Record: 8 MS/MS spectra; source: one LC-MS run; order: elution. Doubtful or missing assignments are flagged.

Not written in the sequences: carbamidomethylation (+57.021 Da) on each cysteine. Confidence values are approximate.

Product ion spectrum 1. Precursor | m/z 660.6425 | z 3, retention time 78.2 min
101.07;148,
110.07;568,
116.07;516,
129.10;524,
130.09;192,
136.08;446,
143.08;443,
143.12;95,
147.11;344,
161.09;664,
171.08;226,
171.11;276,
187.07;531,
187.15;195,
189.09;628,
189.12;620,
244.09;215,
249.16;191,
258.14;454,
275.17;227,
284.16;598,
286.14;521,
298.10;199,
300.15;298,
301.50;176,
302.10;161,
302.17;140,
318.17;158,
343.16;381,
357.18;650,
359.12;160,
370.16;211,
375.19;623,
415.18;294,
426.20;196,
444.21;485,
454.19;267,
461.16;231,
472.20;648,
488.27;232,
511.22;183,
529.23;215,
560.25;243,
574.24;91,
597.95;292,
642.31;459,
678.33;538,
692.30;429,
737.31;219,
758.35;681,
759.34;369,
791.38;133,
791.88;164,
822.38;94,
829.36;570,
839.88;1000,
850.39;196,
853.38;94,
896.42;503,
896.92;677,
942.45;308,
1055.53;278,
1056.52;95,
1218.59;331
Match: STLYCHYLLHCQEQK 99%
Measured neutral mass: 1978.906 Da
Annotated peaks: 839.88 y12(2+), 758.35 y11(2+), 896.92 y13(2+) M+1, 161.09 a2, 189.09 b2, 284.16 b3-H2O, 829.36 y6, 110.07 Imm-H, 678.33 y10(2+), 129.10 y1-H2O, 896.42 y13(2+), 258.14 y2-NH3, 136.08 Imm-Y, 692.30 y5, 147.11 y1, 1218.59 y9, 942.45 y7, 415.18 y6(2+), 597.95 y13(3+), 1055.53 y8, 454.19 b7-H2O(2+), 560.25 y12(3+), 461.16 internal YCH, 275.17 y2, 171.08 b2-H2O, 298.10 internal CH, 130.09 y1-NH3, 101.07 Imm-Q, 302.17 b3, 853.38 b13(2+), 574.24 internal LYCH

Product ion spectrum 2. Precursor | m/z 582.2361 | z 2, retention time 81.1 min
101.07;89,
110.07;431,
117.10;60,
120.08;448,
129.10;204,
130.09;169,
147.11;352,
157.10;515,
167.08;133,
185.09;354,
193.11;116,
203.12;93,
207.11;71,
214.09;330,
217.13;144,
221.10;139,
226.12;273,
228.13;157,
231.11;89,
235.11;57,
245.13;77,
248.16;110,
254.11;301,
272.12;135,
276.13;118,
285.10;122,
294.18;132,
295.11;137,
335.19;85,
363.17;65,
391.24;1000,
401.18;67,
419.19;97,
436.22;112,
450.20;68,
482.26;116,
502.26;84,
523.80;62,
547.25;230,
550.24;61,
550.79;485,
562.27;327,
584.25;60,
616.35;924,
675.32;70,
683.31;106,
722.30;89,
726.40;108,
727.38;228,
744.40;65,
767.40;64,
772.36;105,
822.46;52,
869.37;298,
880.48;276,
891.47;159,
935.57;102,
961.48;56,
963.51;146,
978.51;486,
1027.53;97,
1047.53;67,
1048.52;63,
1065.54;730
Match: FM[+15.9949]FCPCGTK 99%
Measured neutral mass: 1162.458 Da
Annotated peaks: 120.08 Imm-F, 147.11 y1, 562.27 y5, 869.37 y7, 129.10 y1-H2O, 130.09 y1-NH3, 295.11 b2, 248.16 y2, 722.30 y6, 231.11 b2-CH4SO, 550.24 precursor-CH4SO(2+)

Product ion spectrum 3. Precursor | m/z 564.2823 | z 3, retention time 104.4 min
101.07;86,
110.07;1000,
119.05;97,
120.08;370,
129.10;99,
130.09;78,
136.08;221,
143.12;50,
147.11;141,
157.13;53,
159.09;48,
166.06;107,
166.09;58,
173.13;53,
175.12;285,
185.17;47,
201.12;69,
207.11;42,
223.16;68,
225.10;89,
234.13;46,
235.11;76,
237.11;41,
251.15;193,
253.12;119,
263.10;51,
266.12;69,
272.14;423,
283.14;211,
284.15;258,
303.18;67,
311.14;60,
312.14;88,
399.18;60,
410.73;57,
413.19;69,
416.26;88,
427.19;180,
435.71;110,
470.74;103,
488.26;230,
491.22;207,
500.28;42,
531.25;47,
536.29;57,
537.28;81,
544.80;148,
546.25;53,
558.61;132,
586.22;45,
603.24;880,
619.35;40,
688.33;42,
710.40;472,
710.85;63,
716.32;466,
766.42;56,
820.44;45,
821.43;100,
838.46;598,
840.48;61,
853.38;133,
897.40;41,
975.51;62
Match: RDSEDIHQFFLQR 99%
Protein match: Aminopeptidase (NPEPPS, A0A8V0ZZ05) | Measured neutral mass: 1689.825 Da
Annotated peaks: 110.07 Imm-H, 603.24 b5, 838.46 y6, 710.40 y5, 716.32 b6, 272.14 b2, 120.08 Imm-F, 175.12 y1, 488.26 y7(2+), 491.22 b8(2+), 251.15 internal IH, 427.19 b7(2+), 544.80 y8(2+), 853.38 b7, 558.61 precursor-NH3(3+), 821.43 y6-NH3, 416.26 y3, 101.07 Imm-Q, 266.12 internal HQ, 413.19 internal HQF, 223.16 internal IH-CO, 303.18 y2, 975.51 y7, 536.29 y8-NH3(2+), 586.22 b5-NH3

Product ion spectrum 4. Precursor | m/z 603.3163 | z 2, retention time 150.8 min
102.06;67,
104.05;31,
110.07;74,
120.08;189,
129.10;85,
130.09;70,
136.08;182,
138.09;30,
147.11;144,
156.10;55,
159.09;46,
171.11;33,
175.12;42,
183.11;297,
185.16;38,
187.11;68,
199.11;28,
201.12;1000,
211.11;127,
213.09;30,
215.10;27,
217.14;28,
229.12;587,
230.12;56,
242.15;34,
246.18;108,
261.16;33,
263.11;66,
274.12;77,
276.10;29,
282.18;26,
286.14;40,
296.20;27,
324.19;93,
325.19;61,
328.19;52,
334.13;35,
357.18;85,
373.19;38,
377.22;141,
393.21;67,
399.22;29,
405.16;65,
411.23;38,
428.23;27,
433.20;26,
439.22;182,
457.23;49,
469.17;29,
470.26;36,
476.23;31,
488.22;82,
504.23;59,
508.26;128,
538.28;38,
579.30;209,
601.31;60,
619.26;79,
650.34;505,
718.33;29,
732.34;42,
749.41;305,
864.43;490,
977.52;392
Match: EVLDVAAMMVK 99%
Protein match: Methionine aminopeptidase 1 (METAP1, Q5ZIM5) | Measured neutral mass: 1204.618 Da
Annotated peaks: 201.12 a2, 229.12 b2, 650.34 y6, 864.43 y8, 977.52 y9, 749.41 y7, 579.30 y5, 439.22 b4-H2O, 147.11 y1, 377.22 y3, 508.26 y4, 211.11 b2-H2O, 246.18 y2, 324.19 b3-H2O, 129.10 y1-H2O, 357.18 internal DVAA, 274.12 internal AAM, 130.09 y1-NH3, 187.11 internal DV-CO, 102.06 a1, 328.19 internal VLD, 457.23 b4, 286.14 internal DVA, 373.19 internal VAAM, 538.28 b5-H2O, 334.13 internal AMM, 242.15 internal VAA, 171.11 internal VA, 104.05 Imm-M, 215.10 internal DV, 433.20 internal AMMV

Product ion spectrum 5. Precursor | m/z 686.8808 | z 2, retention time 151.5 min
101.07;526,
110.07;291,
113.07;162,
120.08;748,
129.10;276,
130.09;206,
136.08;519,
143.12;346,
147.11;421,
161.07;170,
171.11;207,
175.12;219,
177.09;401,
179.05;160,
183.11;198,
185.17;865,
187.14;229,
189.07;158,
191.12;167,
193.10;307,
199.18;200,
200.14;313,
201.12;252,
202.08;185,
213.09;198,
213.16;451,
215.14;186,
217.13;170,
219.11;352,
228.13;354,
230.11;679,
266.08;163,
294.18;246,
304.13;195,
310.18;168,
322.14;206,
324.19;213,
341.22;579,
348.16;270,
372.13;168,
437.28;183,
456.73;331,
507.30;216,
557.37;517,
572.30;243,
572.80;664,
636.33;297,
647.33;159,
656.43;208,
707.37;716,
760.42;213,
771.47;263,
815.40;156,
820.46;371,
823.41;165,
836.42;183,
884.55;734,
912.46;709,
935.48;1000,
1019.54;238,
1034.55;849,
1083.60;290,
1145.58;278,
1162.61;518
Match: GMNSVLDVPLTVK 90%
Measured neutral mass: 1371.747 Da
Annotated peaks: 884.55 y8, 557.37 y5, 147.11 y1, 129.10 y1-H2O, 771.47 y7, 656.43 y6, 130.09 y1-NH3, 161.07 a2, 372.13 b4-H2O, 189.07 b2

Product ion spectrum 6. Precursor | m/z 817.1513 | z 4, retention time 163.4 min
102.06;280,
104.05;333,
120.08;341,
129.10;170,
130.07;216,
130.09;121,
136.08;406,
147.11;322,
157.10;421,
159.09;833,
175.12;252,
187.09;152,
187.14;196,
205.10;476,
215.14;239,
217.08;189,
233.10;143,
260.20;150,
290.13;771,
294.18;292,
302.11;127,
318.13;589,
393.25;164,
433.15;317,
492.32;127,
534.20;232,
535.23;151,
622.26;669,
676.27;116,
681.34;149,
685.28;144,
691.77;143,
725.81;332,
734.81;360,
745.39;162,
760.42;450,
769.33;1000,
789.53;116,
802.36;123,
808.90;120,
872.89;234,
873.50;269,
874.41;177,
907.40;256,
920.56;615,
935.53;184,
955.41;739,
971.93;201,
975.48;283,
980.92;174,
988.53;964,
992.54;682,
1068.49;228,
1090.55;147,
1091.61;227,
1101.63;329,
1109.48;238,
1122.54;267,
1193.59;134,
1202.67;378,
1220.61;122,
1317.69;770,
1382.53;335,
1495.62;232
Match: LTPPTLEEM[+15.9949]GHCNSVYLSEVGDTQVVVFK 80%
Measured neutral mass: 3264.576 Da
Annotated peaks: 992.54 y9, 136.08 Imm-Y, 120.08 Imm-F, 104.05 Imm-M, 147.11 y1, 294.18 y2, 102.06 Imm-E, 215.14 b2, 1091.61 y10, 187.14 a2, 935.53 y8, 129.10 y1-H2O, 393.25 y3, 492.32 y4, 130.09 y1-NH3

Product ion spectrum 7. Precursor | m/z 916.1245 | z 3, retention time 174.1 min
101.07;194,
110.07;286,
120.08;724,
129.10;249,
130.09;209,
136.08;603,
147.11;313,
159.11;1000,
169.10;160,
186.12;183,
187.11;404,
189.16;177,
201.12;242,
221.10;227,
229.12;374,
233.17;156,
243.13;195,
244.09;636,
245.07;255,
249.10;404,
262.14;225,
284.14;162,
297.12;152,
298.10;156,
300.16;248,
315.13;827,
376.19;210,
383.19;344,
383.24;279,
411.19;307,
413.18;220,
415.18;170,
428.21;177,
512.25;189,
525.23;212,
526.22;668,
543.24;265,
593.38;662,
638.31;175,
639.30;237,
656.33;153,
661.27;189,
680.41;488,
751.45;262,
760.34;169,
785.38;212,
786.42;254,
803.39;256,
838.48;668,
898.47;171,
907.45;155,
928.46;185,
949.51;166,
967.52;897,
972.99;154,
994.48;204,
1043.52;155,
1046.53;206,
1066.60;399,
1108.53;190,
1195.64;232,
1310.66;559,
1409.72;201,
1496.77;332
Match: QDAIDLFLGNYSVDEVESASPLHVK 99%
Protein match: Phosphatidylinositol-3-phosphatase SAC1 (SACM1L, A0A8V0Z8V8) | Measured neutral mass: 2745.352 Da
Annotated peaks: 159.11 internal SV-CO, 967.52 y9, 315.13 b3, 120.08 Imm-F, 526.22 b5-NH3, 838.48 y8, 593.38 y5, 244.09 b2, 136.08 Imm-Y, 1310.66 y12, 680.41 y6, 187.11 internal SV, 1066.60 y10, 229.12 internal ID, 1496.77 y14, 147.11 y1, 411.19 b4-NH3, 110.07 Imm-H, 383.24 y3, 543.24 b5, 751.45 y7, 803.39 b7, 129.10 y1-H2O, 300.16 internal DAI, 201.12 internal ID-CO, 639.30 b6-NH3, 1195.64 y11, 525.23 b5-H2O, 785.38 b7-H2O, 376.19 internal DLF, 130.09 y1-NH3, 1409.72 y13, 101.07 a1, 428.21 b4, 638.31 b6-H2O, 898.47 b8-H2O, 415.18 internal DAID, 949.51 y9-H2O, 169.10 internal SV-H2O, 298.10 b3-NH3, 656.33 b6, 297.12 b3-H2O

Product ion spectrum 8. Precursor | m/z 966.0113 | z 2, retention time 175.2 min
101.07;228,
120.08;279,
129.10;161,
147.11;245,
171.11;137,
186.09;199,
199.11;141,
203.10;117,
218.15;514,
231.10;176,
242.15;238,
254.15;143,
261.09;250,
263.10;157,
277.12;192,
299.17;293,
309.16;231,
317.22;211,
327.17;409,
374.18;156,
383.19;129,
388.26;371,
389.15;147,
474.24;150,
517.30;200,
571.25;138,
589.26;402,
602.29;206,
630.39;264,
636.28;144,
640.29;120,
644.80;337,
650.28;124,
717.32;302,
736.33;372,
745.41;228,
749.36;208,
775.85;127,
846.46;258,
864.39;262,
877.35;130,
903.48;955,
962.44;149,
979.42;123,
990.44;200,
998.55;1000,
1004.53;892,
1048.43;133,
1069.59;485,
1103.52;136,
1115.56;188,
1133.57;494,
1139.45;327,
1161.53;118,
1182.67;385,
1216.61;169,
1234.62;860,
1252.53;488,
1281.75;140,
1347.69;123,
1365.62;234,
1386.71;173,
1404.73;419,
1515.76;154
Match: EMIFEVLAPLAENDVIK 85%
Measured neutral mass: 1930.008 Da
Annotated peaks: 998.55 y9, 1069.59 y10, 1182.67 y11, 120.08 Imm-F, 261.09 b2, 147.11 y1, 749.36 b6, 129.10 y1-H2O, 374.18 b3, 1281.75 y12, 650.28 b5

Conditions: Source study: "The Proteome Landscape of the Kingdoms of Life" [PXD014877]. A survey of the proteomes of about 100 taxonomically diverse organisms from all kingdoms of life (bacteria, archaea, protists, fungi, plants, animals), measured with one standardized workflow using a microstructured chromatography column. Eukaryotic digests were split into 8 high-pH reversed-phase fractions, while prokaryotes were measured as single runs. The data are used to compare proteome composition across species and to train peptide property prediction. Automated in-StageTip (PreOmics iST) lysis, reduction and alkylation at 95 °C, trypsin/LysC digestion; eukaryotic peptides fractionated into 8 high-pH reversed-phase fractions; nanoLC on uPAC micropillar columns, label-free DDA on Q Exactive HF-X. The sample: organism: Gallus gallus; fraction: high-pH fraction 7. The proteins were cleaved with trypsin. The spectra were recorded with HCD fragmentation.